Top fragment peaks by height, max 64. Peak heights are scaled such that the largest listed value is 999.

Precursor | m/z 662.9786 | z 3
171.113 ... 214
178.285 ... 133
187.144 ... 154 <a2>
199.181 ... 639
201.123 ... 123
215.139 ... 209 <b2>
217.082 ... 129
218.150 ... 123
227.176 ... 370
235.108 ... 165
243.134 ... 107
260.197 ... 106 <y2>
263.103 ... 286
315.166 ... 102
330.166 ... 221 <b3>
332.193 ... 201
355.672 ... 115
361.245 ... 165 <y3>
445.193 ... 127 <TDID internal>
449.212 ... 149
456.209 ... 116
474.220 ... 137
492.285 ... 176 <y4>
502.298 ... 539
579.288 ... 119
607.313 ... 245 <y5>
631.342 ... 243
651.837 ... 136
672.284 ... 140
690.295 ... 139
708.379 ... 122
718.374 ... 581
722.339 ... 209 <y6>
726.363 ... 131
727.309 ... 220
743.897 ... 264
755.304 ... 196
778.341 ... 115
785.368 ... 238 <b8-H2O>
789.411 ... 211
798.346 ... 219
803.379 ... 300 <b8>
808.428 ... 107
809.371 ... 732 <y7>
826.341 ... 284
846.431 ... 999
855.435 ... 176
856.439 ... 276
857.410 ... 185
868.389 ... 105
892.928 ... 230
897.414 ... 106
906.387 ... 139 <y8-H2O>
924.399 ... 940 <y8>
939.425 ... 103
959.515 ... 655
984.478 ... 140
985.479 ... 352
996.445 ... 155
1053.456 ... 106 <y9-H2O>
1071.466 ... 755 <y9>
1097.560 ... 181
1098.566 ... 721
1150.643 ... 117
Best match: ITDIDTSGIFDSDDMTIK [0.99]
Elemental formula: C84H135N19O34S
Precursor error: +0.0 ppm
Explained intensity: 30%
Bond coverage: 11 of 17
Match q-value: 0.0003
Residues whose order the peaks leave open: I1-T2, I4-G8, I17-K18

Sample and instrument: The sample comes from Escherichia coli. The sample: run type: fraction series; strain: K12; material: affinity pull-down eluate from cell lysate; genotype: SPA-tagged yacL; treatment: anti-FLAG pull-down, bait YacL; extract: sulfo-SDA crosslinked tryptic peptides, peptide size exclusion fraction; fraction: SEC fraction 08. Peptides were produced with trypsin as the protease. Acquired on Orbitrap Fusion Lumos.